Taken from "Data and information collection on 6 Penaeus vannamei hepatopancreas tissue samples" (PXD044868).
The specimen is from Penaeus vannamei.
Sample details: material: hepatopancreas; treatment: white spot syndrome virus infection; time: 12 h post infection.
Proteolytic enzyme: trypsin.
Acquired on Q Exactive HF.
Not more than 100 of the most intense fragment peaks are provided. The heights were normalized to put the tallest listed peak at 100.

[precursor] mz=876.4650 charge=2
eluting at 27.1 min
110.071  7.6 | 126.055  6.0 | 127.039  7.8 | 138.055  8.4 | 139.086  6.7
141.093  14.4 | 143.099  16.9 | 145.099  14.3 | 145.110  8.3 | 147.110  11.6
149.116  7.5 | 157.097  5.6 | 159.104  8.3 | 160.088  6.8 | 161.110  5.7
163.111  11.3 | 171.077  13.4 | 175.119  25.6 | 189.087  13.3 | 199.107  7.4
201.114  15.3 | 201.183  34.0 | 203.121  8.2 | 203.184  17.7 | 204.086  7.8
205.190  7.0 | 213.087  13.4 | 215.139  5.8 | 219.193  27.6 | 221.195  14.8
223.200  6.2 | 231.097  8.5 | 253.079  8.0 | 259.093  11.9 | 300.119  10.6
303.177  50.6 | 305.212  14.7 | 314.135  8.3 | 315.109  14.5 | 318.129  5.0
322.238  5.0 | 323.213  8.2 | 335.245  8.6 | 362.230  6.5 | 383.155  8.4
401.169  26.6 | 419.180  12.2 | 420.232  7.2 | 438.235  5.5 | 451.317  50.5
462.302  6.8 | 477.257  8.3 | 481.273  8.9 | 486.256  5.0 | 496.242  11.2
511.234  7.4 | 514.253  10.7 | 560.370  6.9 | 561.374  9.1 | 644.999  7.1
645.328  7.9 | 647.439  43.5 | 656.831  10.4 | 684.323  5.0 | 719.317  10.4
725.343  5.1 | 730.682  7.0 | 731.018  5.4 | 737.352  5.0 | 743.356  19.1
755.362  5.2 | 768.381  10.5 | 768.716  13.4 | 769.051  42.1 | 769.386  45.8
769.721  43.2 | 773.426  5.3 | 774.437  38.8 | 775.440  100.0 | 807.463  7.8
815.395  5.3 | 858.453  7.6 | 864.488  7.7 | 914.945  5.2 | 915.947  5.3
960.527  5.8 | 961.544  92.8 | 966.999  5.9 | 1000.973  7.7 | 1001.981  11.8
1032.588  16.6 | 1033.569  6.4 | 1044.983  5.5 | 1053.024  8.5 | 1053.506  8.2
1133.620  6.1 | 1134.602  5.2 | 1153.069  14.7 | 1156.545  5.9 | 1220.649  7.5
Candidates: {"STETLSTAPGC[Carbamidomethyl]PVK[iTRAQ8plex]": 0.99}
PTMs: carbamidomethylation on C11 and an iTRAQ 8-plex tag on K14
Formula: C67[13C]7H126N19[15N]O26S
Calculated mass: 1750.9078 Da
Error: +4.4 ppm
From protein: Laminin subunit alpha (C7M84_002668, A0A423TQC0)
Measured neutral mass: 1750.915 Da
Fragment annotation:
b(2)-H2O: 171.077
b(2): 189.087
b(3)-H2O: 300.119
tag ion: 305.212
PGC[Carbamidomethyl] internal: 315.109
b(3): 318.129
b(4)-H2O: 401.169
b(4): 419.180
y(1): 451.317
PGC[Carbamidomethyl]PV internal: 511.234
b(5)-H2O: 514.253
y(3): 647.439
y(12)-H2O++: 773.426
y(4): 807.463
y(5): 864.488
y(6): 961.544
y(7): 1032.588
y(8): 1133.620
y(9): 1220.649